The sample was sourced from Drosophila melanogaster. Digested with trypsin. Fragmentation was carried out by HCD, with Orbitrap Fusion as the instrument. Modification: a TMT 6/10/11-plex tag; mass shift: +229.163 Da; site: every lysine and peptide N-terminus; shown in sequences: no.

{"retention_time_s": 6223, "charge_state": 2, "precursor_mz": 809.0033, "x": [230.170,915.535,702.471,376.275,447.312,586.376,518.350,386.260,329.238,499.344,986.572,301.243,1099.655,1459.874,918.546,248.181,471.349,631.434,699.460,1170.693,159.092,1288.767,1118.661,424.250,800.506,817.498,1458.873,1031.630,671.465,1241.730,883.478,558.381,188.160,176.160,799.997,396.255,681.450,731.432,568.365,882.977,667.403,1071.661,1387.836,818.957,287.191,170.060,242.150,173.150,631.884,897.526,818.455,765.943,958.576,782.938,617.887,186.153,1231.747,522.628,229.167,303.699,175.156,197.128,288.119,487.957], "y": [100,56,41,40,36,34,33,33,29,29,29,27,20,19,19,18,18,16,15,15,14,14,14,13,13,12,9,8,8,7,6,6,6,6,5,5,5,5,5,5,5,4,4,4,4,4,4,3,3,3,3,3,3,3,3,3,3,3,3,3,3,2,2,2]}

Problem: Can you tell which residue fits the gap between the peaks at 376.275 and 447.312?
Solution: The gap comes to 71.037. The residue that fits is alanine (A), residue mass 71.037.

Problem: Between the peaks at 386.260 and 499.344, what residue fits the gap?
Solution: The observed gap, 113.084, agrees with the residue mass of leucine or isoleucine (L/I), 113.084.

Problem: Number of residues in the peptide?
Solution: It contains 12 residues.

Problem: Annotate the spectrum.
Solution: [(376.275, "y1 +K"), (447.312, "y2 +A"), (518.350, "y3 +A"), (631.434, "y4 +L"), (702.471, "y5 +A"), (817.498, "y6 +D"), (918.546, "y7 +T"), (1031.630, "y8 +L"), (1118.661, "y9 +S"), (1231.747, "y10 +L"), (1288.767, "y11 +G"), (329.238, "b1 +V"), (386.260, "b2 +G"), (499.344, "b3 +L"), (586.376, "b4 +S"), (699.460, "b5 +L"), (800.506, "b6 +T"), (915.535, "b7 +D"), (986.572, "b8 +A"), (1099.655, "b9 +L"), (1170.693, "b10 +A"), (1241.730, "b11 +A"), (568.365, "b4-H2O"), (681.450, "b5-H2O"), (897.526, "b7-H2O"), (301.243, "a1"), (471.349, "a3"), (558.381, "a4"), (671.465, "a5"), (958.576, "a8"), (1071.661, "a9"), (799.997, "precursor-H2O^2"), (288.119, "int. TDA"), (230.170, "intact tag")]

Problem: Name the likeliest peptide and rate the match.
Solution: {"VGLSLTDALAAK": "99%"}

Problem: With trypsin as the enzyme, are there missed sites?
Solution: Missed sites: 0.

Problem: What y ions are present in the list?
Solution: y1, y2, y3, y4, y5, y6, y7, y8, y9, y10 and y11.

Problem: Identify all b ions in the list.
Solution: b1, b2, b3, b4, b5, b6, b7, b8, b9, b10 and b11.